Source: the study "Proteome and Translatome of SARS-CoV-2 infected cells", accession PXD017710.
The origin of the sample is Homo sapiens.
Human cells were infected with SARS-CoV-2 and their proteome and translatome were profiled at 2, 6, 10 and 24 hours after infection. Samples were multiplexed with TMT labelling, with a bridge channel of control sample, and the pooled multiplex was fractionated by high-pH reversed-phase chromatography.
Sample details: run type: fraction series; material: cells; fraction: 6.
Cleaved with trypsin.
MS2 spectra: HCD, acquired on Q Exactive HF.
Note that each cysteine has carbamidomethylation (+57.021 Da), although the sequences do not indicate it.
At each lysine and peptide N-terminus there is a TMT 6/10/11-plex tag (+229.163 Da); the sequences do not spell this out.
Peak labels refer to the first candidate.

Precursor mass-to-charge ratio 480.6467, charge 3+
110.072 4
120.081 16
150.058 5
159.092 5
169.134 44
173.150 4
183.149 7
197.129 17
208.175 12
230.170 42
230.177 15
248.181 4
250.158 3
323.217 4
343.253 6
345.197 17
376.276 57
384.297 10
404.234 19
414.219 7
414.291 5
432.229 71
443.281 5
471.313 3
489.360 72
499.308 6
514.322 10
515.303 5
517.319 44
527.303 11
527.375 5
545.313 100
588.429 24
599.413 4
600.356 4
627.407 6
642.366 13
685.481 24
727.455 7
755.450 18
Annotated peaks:
m/z 376.28: y1 +K
m/z 489.36: y2 +I
m/z 588.43: y3 +V
m/z 685.48: y4 +P
m/z 345.20: b1 +D
m/z 432.23: b2 +S
m/z 545.31: b3 +I
m/z 642.37: b4 +P
m/z 755.45: b5 +L
m/z 414.22: b2-H2O
m/z 527.30: b3-H2O
m/z 404.23: a2
m/z 517.32: a3
m/z 727.46: a5
m/z 169.13: internal-PV-CO
m/z 197.13: internal-PV
m/z 230.17: intact tag
Call: DSIPLPVIK
Confidence in the match: confident
Lower-ranked matches: n/a
Modifications: only the fixed ones
Formula: C62[13C]8H120N12[15N]2O17
Error: +1.2 ppm
Taxon: Homo sapiens
Observed mass: 1438.918 Da